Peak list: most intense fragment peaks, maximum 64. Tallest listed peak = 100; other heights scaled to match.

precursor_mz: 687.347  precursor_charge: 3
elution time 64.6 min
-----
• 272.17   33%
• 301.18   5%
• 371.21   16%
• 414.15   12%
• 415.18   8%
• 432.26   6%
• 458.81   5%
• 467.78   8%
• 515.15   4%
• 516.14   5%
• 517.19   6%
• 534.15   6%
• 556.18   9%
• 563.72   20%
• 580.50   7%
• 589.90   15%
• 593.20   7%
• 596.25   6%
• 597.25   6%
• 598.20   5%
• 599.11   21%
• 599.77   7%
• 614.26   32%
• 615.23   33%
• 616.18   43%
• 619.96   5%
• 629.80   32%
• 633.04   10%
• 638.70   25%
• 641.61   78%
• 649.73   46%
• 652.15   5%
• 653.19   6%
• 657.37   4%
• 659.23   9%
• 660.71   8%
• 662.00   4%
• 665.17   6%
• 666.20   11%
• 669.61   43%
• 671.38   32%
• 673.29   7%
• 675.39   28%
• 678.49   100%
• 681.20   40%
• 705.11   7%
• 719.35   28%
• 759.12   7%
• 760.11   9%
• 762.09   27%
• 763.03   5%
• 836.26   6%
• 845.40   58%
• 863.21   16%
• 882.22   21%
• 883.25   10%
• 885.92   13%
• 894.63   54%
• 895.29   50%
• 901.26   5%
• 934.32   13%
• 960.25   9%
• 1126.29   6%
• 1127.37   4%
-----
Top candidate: [TMT6plex]-INVYYN[Deamidated]EATGGNYVPR
Confidence in the match: 0.95
Other contenders: none
Calculated monoisotopic mass: 2059.0214 Da
Explained intensity: 54%
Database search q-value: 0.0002
Order not shown by the fragments: I1-V3, N6-E7, G11-N12, P15-R16
Peaks accounted for: 272.17 is y2+, 371.21 is y3+, 432.26 is y8++, 467.78 is y9++, 516.14 is y4-H2O+, 517.19 is y4-NH3+, 534.15 is y4+, 556.18 is b3+, 563.72 is b7++, 589.90 is y11++, 599.11 is b8++, 649.73 is b9++, 671.38 is y12++, 678.49 is b10++, 681.20 is precursor-H2O+++, 705.11 is y6+, 719.35 is b4+, 762.09 is y7+, 763.03 is y7+ iso1, 836.26 is b13-H2O++, 845.40 is b13++, 863.21 is y8+, 882.22 is b5+, 883.25 is b5+ iso1, 885.92 is b14-H2O++, 894.63 is b14++, 934.32 is y9+, 1126.29 is b7+, 1127.37 is b7+ iso1

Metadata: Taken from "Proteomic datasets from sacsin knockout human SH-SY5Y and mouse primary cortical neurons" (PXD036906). The sample was obtained from Mus musculus. The enzyme used for digestion was trypsin. Fragmentation was carried out by CID. MS2 resolution: low (0.5 m/z tolerance).